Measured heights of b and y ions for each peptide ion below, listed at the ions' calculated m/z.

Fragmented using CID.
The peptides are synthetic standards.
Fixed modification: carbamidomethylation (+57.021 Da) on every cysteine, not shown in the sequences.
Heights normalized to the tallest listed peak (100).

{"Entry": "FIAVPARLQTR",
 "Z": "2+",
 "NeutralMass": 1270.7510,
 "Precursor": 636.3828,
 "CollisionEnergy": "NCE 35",
 "masses": [261.160,276.167,332.197,337.209,372.727,378.232,404.225,421.254,431.265,470.788,506.307,517.309,528.318,549.327,562.849,599.355,673.410,744.448,755.456,841.500,868.540,940.569,996.599,1011.606,1097.647,1124.690],
 "heights": [81.7,4.0,100.0,1.4,0.9,0.8,8.0,33.7,8.1,20.0,32.2,18.8,0.4,2.9,12.9,2.9,1.8,1.6,10.0,58.0,4.3,5.0,9.1,14.8,29.0,2.1],
 "annotation": ["b2","y2","b3","y5++","y6++","b7++","y3","y7++","b4","y8++","y9++","y4","b5","b10++","y10++","b6","y5","y6","b7","y7","b8","y8","b9","y9","b10","y10"]}

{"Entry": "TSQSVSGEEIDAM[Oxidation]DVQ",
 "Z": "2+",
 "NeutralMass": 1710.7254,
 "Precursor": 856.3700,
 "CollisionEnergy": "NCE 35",
 "masses": [246.145,317.146,361.172,404.178,503.246,508.207,579.244,590.278,647.299,694.271,776.342,807.355,905.385,936.398,1018.469,1065.440,1122.462,1133.496,1204.533,1209.494,1308.562,1351.568,1395.594,1466.595,1523.653,1565.664],
 "heights": [1.3,1.8,5.6,1.7,21.2,11.3,12.4,6.2,1.5,66.1,33.5,31.5,21.8,50.1,100.0,4.1,20.8,22.8,15.5,92.6,4.6,18.9,5.1,11.2,0.1,82.1],
 "annotation": ["y2","b3","y3","b4","b5","y4","y5","b6","b7","y6","b8","y7","b9","y8","b10","y9","y10","b11","b12","y11","y12","b13","y13","b14","y14","b15"]}

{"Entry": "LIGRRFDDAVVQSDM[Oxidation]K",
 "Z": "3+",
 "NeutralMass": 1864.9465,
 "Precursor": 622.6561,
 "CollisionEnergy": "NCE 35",
 "masses": [227.175,284.197,294.148,298.703,312.637,362.171,372.237,409.175,429.751,440.298,447.223,487.264,496.207,522.783,562.250,572.317,596.399,685.881,713.835,723.334,729.397,743.468,786.910,791.886,820.396,822.403,858.494,860.428,893.440,973.521,1008.467,1044.558,1242.695,1270.562],
 "heights": [0.2,0.1,10.9,0.6,0.1,0.2,0.4,0.7,22.9,0.3,0.1,34.6,1.3,1.8,0.1,3.9,0.9,6.2,0.4,1.7,2.1,0.2,100.0,0.1,0.3,0.8,2.0,8.8,7.1,1.6,3.9,0.1,0.1,0.1],
 "annotation": ["b2","b3","y2","b5++","y5++","y6++","b6++","y3","b7++","b4","y8++","b8++","y4","b9++","y10++","b10++","b5","b12++","y12++","y6","b13++","b6","b14++","y13++","y14++","y7","b7","b15++","y8","b8","y9","b9","b11","y11"]}

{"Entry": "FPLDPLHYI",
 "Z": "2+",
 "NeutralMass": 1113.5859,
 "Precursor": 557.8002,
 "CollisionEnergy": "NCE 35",
 "masses": [245.128,273.158,295.165,321.684,358.213,379.198,410.721,432.224,435.740,473.239,484.266,492.253,545.308,570.292,642.361,683.376,757.388,820.435,870.472,967.525,983.499],
 "heights": [16.1,0.5,27.2,3.5,8.1,0.6,59.4,9.2,4.4,50.8,97.3,100.0,2.1,0.3,63.3,9.0,23.6,49.7,32.1,6.5,5.3],
 "annotation": ["b2","y4++","y2","y5++","b3","y6++","b7++","y3","y7++","b4","y8++","b8++","y4","b5","y5","b6","y6","b7","y7","y8","b8"]}

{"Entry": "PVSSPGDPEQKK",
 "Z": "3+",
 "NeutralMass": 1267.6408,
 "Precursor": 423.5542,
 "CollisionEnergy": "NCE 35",
 "masses": [138.108,147.113,197.128,202.137,275.208,284.160,315.184,371.193,372.698,401.209,403.266,449.735,468.245,493.251,525.267,532.309,536.767,561.775,586.301,629.362,640.294,744.389,801.410,866.389,898.463,985.495,994.448],
 "heights": [0.4,4.7,6.6,0.8,1.3,2.6,100.0,7.7,7.5,5.8,28.3,20.1,2.4,9.3,9.3,6.7,92.8,7.2,22.9,14.8,32.4,0.9,0.7,1.1,0.8,0.2,0.2],
 "annotation": ["y2++","y1","b2","y3++","y2","b3","y5++","b4","y6++","y7++","y3","y8++","b5","y9++","b6","y4","y10++","b11++","y11++","y5","b7","y6","y7","b9","y8","y9","b10"]}